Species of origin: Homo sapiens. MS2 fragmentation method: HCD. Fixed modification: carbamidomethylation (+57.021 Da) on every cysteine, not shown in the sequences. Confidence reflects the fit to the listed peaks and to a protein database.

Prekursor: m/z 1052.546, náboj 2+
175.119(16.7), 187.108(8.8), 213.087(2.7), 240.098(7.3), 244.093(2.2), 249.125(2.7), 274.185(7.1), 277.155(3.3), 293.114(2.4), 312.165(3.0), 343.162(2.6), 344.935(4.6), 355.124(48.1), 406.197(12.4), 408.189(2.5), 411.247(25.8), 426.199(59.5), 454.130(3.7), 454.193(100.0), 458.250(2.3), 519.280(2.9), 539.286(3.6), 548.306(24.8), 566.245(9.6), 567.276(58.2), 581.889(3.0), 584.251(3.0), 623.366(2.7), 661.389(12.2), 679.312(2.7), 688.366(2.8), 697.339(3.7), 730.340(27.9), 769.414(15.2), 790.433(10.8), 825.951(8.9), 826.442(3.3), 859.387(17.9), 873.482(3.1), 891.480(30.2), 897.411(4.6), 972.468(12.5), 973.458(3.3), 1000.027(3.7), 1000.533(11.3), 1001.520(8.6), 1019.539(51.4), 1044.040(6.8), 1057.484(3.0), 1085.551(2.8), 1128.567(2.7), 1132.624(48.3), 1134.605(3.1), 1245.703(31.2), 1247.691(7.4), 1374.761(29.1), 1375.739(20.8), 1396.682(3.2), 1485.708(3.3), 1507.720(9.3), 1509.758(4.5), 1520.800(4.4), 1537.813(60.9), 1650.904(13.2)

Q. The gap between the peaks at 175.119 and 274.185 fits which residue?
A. The observed gap, 99.066, agrees with the residue mass of valine (V), 99.068.

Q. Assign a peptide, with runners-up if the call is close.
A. [Gln->pyro-Glu]-QQDVIYELIQTELHHVR (almost certain)

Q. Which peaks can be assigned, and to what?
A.
y1: 175.12
y2: 274.19
y3: 411.25
y4: 548.31
y5: 661.39
y6: 790.43
y7: 891.48
y8: 1019.54
y9: 1132.62
y10: 1245.70
y11: 1374.76
y12: 1537.81
y12++: 769.41
y13: 1650.90
y13++: 825.95
b2: 240.10
b3: 355.12
b4: 454.19
b5: 567.28
b6: 730.34
b7: 859.39
b8: 972.47
b9: 1085.55
y8-H2O: 1001.52
a4: 426.20
a5: 539.29
prec-NH3++: 1044.04
int QD: 244.09
int IY: 277.16
int YE: 293.11
int QDV: 343.16
int IYE: 406.20
int IYEL: 519.28

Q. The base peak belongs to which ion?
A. The identity of the m/z 454.193 peak is b4: the first 4 residues (QQDV), charge 1+.

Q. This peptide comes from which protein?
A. Rho guanine nucleotide exchange factor 2 (ARHGEF2, Q92974), residues 236 to 252.